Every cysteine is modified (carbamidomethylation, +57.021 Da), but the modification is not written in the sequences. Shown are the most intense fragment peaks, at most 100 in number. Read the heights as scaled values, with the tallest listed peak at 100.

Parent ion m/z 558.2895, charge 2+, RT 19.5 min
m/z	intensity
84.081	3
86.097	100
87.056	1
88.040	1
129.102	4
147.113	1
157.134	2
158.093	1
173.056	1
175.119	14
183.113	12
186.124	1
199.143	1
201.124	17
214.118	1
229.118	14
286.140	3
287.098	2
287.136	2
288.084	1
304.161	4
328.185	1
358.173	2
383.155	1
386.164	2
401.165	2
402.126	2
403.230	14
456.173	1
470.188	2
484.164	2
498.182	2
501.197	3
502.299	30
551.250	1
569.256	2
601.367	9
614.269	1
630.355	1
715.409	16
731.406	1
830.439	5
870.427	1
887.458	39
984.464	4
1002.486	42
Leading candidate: IDGDNVVVER
Confidence: confident
Mods: none; Calculated monoisotopic mass: 1114.5619 Da; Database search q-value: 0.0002; Protein match: Electron transfer flavoprotein small subunit (ANACAC_00252, B0M9N0)
Explained peaks:
imm(L/I)	86.097
imm(N)	87.056
imm(D)	88.040
y1-NH3	158.093
internal-DG	173.056
y1	175.119
internal-NV-CO	186.124
internal-VV	199.143
a2	201.124
internal-NV	214.118
b2	229.118
b3	286.140
internal-GDN	287.098
y2-NH3	287.136
internal-DGD	288.084
y2	304.161
internal-VVE	328.185
b4-H2O	383.155
b4	401.165
internal-DGDN	402.126
y3	403.230
b5-NH3	498.182
y4	502.299
y5	601.367
y6	715.409
y7	830.439
y8-NH3	870.427
y8	887.458
y9	1002.486

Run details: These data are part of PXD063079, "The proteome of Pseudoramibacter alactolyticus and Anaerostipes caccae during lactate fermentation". Species in the dataset: Anaerostipes caccae and Pseudoramibacter alactolyticus. The sample: material: cells; time: mid-exponential phase. Protease: trypsin. Run on Q Exactive, fragmented with HCD.